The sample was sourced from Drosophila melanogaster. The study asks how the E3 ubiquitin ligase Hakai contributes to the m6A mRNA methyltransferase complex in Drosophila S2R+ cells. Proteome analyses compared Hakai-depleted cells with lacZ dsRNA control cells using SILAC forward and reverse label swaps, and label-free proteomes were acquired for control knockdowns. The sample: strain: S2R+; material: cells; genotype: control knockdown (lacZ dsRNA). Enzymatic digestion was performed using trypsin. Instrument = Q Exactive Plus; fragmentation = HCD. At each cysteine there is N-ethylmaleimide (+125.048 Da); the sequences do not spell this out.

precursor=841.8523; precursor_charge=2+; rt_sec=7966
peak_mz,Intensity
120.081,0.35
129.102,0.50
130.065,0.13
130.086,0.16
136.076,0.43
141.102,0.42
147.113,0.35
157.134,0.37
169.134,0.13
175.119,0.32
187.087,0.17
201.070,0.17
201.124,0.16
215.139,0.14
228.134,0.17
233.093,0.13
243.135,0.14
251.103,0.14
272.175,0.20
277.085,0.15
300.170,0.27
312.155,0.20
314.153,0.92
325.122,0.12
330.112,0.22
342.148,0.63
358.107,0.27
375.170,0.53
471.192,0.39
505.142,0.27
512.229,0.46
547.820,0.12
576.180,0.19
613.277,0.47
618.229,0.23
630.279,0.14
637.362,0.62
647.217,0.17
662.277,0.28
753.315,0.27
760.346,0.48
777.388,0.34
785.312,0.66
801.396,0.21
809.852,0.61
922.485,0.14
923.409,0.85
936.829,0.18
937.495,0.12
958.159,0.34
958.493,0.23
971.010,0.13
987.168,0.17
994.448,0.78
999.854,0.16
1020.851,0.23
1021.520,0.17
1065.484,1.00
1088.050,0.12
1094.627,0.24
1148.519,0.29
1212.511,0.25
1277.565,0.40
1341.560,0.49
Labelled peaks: y1 147.113, y2 375.170, y3 512.229, y4 613.277, y5 760.346, y6 923.409, y7 994.448, y8 1065.484, y9 1212.511, y10 1341.560, y11(2+) 785.312, b2 342.148, b3 471.192, b4 618.229, y1-18 129.102, y1-17 130.086, y9-64 1148.519, y10-64 1277.565, y10-18(2+) 662.277, y11-64(2+) 753.315, a2 314.153, parent-64(2+) 809.852, int(EM(+15.99)) 277.085, int(CE-28) 330.112, int(CE) 358.107, int(CEM(+15.99)) 505.142, int(CEM(+15.99)A) 576.180, imm(F) 120.081, imm(Y) 136.076
ID: LCEM(+15.99)AAYFTHCK
How sure: 99%
Mass error: -2.3 ppm; Matched intensity: 64%; Source protein: Coatomer subunit alpha (alphaCOP, O77285); Protein's organism: Drosophila melanogaster; Stretches of unproven order: none